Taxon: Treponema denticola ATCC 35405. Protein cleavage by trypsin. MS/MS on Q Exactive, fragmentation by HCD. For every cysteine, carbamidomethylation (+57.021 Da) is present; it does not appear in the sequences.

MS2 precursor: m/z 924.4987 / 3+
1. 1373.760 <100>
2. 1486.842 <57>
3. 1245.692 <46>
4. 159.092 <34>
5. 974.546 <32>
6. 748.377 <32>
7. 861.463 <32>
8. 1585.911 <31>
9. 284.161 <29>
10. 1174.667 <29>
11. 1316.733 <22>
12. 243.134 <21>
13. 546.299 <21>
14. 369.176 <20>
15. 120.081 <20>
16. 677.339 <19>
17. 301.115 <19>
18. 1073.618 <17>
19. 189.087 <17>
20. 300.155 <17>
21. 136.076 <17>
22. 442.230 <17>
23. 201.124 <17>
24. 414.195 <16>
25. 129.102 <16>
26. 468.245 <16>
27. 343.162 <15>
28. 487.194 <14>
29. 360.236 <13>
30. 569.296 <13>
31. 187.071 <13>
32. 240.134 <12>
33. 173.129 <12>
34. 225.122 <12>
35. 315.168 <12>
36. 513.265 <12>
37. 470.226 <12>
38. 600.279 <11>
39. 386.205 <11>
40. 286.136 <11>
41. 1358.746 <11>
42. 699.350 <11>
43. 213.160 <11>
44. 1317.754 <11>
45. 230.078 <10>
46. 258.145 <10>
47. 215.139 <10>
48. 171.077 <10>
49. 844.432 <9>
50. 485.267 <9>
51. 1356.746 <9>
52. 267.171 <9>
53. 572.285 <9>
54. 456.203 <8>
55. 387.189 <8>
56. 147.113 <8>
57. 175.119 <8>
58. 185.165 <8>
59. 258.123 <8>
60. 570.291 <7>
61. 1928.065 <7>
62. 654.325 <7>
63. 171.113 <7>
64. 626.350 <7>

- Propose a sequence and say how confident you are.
  TSIEGVWAGGDIVLGAATVILAMGEGRK, confident, 99%

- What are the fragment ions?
  129.10: y1-H2O
147.11: y1
159.09: immonium W
171.08: b2-H2O
171.11: internal-LG
173.13: internal-SI-CO
185.17: internal-IV-CO
187.07: internal-EG
189.09: b2
201.12: internal-SI
213.16: internal-IV
215.14: internal-IE-CO
225.12: internal-IE-H2O
230.08: internal-GGD
243.13: internal-IE
258.12: internal-WA
284.16: b3-H2O
300.16: internal-IEG
301.12: internal-AGGD
343.16: internal-GGDI
360.24: y3
387.19: internal-SIEG
470.23: b5-H2O
546.30: y5
569.30: b6-H2O
677.34: y6
748.38: y7
861.46: y8
974.55: y9
1073.62: y10
1174.67: y11
1245.69: y12
1316.73: y13
1373.76: y14
1486.84: y15
1585.91: y16
1928.07: y20

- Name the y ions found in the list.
  y1, y3, y5, y6, y7, y8, y9, y10, y11, y12, y13, y14, y15, y16 and y20.

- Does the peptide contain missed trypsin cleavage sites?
  1, C-terminal to R27.